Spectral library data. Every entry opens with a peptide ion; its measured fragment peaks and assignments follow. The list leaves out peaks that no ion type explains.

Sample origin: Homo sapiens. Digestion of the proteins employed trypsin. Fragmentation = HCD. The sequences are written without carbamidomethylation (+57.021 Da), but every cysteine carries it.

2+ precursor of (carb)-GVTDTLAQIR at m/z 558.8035
<200.102, 530> b2
<217.081, 151> TD internal
<288.202, 190> y2
<300.118, 176> TDT-H2O internal
<301.150, 187> b3
<318.129, 107> TDT internal
<416.260, 268> y3
<450.249, 113> y8-H2O²⁺
<487.298, 920> y4
<499.213, 212> b5-H2O
<517.223, 120> b5
<600.382, 431> y5
<612.292, 110> b6-H2O
<701.429, 789> y6
<816.455, 805> y7
<899.494, 160> y8-H2O
<917.503, 1000> y8
Confidence: confident